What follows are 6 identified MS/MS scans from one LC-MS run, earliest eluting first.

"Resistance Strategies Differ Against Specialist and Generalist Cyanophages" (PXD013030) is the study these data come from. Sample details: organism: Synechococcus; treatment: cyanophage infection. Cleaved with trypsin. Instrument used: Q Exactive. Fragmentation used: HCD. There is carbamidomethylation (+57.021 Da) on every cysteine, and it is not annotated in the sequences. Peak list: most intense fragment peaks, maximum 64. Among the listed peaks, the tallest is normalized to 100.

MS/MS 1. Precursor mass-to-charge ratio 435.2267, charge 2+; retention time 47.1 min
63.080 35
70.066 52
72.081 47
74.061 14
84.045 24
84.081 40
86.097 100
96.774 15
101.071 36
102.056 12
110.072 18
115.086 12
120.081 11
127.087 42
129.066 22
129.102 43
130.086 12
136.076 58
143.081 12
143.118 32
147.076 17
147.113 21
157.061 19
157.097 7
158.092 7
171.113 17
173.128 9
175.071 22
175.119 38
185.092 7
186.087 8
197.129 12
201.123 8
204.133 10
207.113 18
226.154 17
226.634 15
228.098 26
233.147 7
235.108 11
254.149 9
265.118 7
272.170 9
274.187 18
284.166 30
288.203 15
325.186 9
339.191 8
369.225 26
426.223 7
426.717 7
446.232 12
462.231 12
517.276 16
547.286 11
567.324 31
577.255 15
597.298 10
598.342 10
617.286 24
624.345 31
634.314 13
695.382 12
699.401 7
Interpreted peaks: 175.119 is y1 +R, 272.170 is y2 +P, 369.225 is y3 +P, 567.324 is y5 +PT, 284.166 is y5²⁺, 624.345 is y6 +G, 695.382 is y7 +A, 175.071 is b2 +SS, 158.092 is y1-NH3, 226.634 is y4-H2O²⁺, 339.191 is y7-H2O²⁺, 157.061 is b2-H2O, 228.098 is b3-H2O, 147.076 is a2, 426.223 is precursor-H2O²⁺, 426.717 is precursor-NH3²⁺, 70.066 is Imm-P, 74.061 is Imm-T
Rank 1: SSAGPTPPR (0.99)
Molecular formula: C36H60N12O13 | Precursor neutral mass: 868.439 Da | Order not shown by the fragments: P5-T6

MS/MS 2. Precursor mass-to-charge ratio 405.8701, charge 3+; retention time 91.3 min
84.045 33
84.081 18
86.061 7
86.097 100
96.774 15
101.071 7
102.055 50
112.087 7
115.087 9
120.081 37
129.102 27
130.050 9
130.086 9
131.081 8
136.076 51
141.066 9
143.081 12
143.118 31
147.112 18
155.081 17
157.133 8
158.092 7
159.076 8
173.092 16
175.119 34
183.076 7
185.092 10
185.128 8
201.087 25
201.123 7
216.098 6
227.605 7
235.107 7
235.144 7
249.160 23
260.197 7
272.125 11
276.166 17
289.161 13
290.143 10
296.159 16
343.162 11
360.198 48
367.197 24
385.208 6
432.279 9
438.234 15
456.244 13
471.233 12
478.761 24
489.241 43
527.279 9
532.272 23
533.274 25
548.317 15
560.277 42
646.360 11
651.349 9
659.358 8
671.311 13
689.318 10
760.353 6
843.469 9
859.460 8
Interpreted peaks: 175.119 is y1 +R, 289.161 is y2 +N, 360.198 is y3 +A, 489.241 is y4 +E, 560.277 is y5 +A, 689.318 is y6 +E, 760.353 is y7 +A, 201.087 is b2 +EA, 385.208 is b4 +LA, 456.244 is b5 +A, 527.279 is b6 +A, 158.092 is y1-NH3, 471.233 is y4-H2O, 671.311 is y6-H2O, 183.076 is b2-H2O, 296.159 is b3-H2O, 367.197 is b4-H2O, 438.234 is b5-H2O, 102.055 is a1, 173.092 is a2, 115.087 is int. AA-CO, 143.081 is int. AA, 157.133 is int. AL-CO, 185.128 is int. AL, 272.125 is int. AAE, 343.162 is int. AAAE, 84.045 is Imm-E-H2O, 86.097 is Imm-L/I, 112.087 is Imm-R-NH3
Rank 1: EALAAAEAEANR (0.99)
Molecular formula: C49H82N16O20 | Precursor neutral mass: 1214.588 Da | Order not shown by the fragments: E1-A2, L3-A4

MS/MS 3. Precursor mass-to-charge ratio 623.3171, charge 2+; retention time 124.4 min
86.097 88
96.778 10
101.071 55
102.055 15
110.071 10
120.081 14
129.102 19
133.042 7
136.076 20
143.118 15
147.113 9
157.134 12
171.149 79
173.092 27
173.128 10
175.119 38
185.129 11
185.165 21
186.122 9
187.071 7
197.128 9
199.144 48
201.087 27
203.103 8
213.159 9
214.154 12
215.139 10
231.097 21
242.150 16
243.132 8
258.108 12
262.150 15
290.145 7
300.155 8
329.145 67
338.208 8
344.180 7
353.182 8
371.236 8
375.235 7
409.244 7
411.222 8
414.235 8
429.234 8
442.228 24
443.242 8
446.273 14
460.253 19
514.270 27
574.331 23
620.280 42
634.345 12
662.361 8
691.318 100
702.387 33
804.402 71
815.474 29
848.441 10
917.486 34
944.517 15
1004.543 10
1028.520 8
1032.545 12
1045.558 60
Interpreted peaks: 175.119 is y1 +R, 290.145 is y2 +D, 460.253 is y4 +GL, 620.280 is y5 +C, 691.318 is y6 +A, 804.402 is y7 +L, 917.486 is y8 +L, 201.087 is b2 +AE, 329.145 is b3 +Q, 442.228 is b4 +L, 1028.520 is y9-NH3, 514.270 is y9-H2O²⁺, 173.092 is a2, 414.235 is a4, 157.134 is int. LA-CO, 185.129 is int. LA, 214.154 is int. QL-CO, 242.150 is int. QL, 258.108 is int. EQ, 86.097 is Imm-L/I, 101.071 is Imm-Q, 102.055 is Imm-E, 133.042 is Imm-C(cam)
Rank 1: AEQLLACGLDR (0.99)
Molecular formula: C51H88N16O18S | Precursor neutral mass: 1244.620 Da | Order not shown by the fragments: A1-E2, G8-L9
Probably co-isolated: VVTELQQAISR (2+, m/z 622.36): 199.144 is b2, 262.150 is y2, 375.235 is y3, 429.234 is b4, 446.273 is y4, 574.331 is y5, 702.387 is y6, 815.474 is y7, 944.517 is y8, 1045.558 is y9

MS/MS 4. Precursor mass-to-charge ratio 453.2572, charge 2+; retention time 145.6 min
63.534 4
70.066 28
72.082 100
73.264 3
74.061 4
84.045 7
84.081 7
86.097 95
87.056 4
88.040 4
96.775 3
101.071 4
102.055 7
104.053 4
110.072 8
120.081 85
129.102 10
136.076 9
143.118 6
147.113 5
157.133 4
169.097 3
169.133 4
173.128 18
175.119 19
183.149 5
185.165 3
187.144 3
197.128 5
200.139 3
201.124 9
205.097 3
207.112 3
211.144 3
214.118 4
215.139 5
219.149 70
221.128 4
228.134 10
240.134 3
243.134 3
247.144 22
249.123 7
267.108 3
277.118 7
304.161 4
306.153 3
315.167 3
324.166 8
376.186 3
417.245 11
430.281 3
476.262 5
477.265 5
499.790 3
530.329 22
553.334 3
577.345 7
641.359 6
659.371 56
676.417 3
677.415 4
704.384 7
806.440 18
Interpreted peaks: 175.119 is y1 +R, 304.161 is y2 +E, 417.245 is y3 +L, 530.329 is y4 +L, 659.371 is y5 +E, 806.440 is y6 +F, 247.144 is b2 +VF, 376.186 is b3 +E, 641.359 is y5-H2O, 219.149 is a2, 215.139 is int. EL-CO, 243.134 is int. EL, 249.123 is int. FE-CO, 277.118 is int. FE, 72.082 is Imm-V, 84.045 is Imm-E-H2O, 86.097 is Imm-L/I, 102.055 is Imm-E, 120.081 is Imm-F
Rank 1: VFELLER (0.99)
Molecular formula: C42H68N10O12 | Precursor neutral mass: 904.500 Da | Order not shown by the fragments: none

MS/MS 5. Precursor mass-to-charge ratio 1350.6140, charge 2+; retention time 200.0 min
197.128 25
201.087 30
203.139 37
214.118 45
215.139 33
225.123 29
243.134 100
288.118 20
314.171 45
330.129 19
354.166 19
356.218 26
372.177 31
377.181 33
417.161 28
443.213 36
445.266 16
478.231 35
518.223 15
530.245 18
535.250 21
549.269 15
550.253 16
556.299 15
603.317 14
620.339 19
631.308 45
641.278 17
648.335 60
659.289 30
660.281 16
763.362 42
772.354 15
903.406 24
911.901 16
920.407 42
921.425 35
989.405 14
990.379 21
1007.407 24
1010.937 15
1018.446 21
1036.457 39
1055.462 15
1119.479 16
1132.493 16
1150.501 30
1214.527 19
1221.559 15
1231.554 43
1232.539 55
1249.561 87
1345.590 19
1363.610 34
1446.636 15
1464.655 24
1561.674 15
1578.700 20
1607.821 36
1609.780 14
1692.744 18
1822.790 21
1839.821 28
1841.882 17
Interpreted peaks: 203.139 is y2 +LA, 445.266 is y4 +LE, 214.118 is b2 +VN, 377.181 is b3 +Y, 478.231 is b4 +T, 535.250 is b5 +G, 648.335 is b6 +I, 763.362 is b7 +D, 921.425 is b9 +GT, 1036.457 is b10 +D, 1150.501 is b12 +GG, 1249.561 is b13 +V, 1363.610 is b14 +N, 1464.655 is b15 +T, 1578.700 is b16 +N, 1692.744 is b17 +N, 1839.821 is b18 +F, 314.171 is y3-H2O, 556.299 is y5-H2O, 518.223 is b5-NH3, 631.308 is b6-NH3, 1018.446 is b10-H2O, 1132.493 is b12-H2O, 1231.554 is b13-H2O, 1232.539 is b13-NH3, 1345.590 is b14-H2O, 1446.636 is b15-H2O, 1561.674 is b16-NH3, 1822.790 is b18-NH3, 620.339 is a6, 201.087 is int. EA, 215.139 is int. EL-CO, 225.123 is int. EL-H2O, 243.134 is int. EL, 288.118 is int. SEA, 330.129 is int. EAE, 354.166 is int. ELE-H2O, 356.218 is int. LEL, 372.177 is int. ELE, 417.161 is int. SEAE, 443.213 is int. EAEL
Rank 1: VNYTGIDGTDGGVNTNNFSEAELELA (0.99)
Molecular formula: C114H174N30O46 | Precursor neutral mass: 2699.213 Da | Order not shown by the fragments: V1-N2, G8-T9, S19-E22, L23-E24, L25-A26

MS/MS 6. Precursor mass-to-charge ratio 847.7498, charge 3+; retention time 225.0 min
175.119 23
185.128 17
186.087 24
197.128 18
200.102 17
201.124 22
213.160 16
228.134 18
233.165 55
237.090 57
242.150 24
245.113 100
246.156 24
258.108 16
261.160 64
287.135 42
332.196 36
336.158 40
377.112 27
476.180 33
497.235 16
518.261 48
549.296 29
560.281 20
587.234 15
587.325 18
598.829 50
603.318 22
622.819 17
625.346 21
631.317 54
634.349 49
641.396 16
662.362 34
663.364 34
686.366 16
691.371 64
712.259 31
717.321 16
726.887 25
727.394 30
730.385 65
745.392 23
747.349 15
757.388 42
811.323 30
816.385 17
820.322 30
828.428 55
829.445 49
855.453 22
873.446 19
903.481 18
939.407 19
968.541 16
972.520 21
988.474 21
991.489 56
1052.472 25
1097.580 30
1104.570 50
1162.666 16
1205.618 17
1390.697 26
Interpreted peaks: 237.090 is y2 +M[Oxidation]A, 336.158 is y3 +V, 712.259 is y7, 1052.472 is y10 +LQV, 261.160 is b2 +FL, 332.196 is b3 +A, 518.261 is b5 +AD, 757.388 is b8 +PAA, 828.428 is b9 +A, 991.489 is b10 +Y, 1104.570 is b11 +I, 1205.618 is b12 +T, 1390.697 is b14 +GQ, 988.474 is y10-CH4SO, 233.165 is a2, 258.108 is int. AAD, 287.135 is int. TGQ, 377.112 is int. DGGM[Oxidation]
Rank 1: FLAADPAAAYITGQVLQVDGGM[Oxidation]VM[Oxidation]A (0.99)
Molecular formula: C112H177N27O36S2 | Precursor neutral mass: 2540.228 Da | Order not shown by the fragments: F1-L2, A4-D5, P6-A8, G13-Q14, L16-V18, D19-M22, M24-A25